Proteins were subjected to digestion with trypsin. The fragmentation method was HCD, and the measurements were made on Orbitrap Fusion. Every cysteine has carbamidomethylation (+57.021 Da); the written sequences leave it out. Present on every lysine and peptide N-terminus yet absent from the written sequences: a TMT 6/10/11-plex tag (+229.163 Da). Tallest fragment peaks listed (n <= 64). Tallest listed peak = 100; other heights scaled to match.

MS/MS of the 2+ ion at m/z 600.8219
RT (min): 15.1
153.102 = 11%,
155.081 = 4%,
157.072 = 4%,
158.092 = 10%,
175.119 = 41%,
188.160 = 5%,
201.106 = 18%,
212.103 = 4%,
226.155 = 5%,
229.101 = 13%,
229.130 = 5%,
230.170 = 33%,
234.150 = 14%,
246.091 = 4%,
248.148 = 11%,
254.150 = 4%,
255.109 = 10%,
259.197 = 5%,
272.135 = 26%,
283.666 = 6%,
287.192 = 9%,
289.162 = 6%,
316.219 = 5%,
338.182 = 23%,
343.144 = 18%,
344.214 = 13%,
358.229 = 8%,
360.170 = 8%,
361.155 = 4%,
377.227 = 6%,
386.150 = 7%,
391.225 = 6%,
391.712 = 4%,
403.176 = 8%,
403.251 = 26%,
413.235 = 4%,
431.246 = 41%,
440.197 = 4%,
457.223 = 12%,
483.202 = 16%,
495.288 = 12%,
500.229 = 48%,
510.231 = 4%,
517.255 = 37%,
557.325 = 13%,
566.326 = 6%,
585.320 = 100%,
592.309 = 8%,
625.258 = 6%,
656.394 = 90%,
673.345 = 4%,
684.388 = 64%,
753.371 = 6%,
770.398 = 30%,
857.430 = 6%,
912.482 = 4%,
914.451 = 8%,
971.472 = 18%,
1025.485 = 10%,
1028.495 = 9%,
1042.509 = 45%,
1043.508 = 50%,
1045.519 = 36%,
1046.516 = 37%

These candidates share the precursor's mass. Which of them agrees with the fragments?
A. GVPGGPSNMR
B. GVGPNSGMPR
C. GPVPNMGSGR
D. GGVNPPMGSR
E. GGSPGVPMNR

Option E, GGSPGVPMNR.

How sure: 99%
Peak assignments:
| m/z | ion |
|---|---|
| 585.320 | b5+ |
| 656.394 | a6+ |
| 684.388 | b6+ |
| 500.229 | y4-NH3+ |
| 431.246 | b3+ |
| 175.119 | y1+ |
| 517.255 | y4+ |
| 230.170 | whole tag |
| 770.398 | y7+ |
| 403.251 | a3+ |
| 272.135 | y2-NH3+ |
| 201.106 | PM-CO internal |
| 343.144 | PMN internal |
| 557.325 | a5+ |
| 229.101 | PM internal |
| 344.214 | b2+ |
| 158.092 | y1-NH3+ |
| 287.192 | b1+ |
| 403.176 | y3-NH3+ |
| 592.309 | precursor-NH3++ |
| 914.451 | y9+ |
| 289.162 | y2+ |
| 753.371 | y7-NH3+ |
| 857.430 | y8+ |
| 316.219 | a2+ |
| 259.197 | a1+ |
| 155.081 | PG internal |
| 254.150 | PGV internal |
| 912.482 | b8+ |
| 413.235 | b3-H2O+ |
| 246.091 | MN internal |
| 673.345 | y6+ |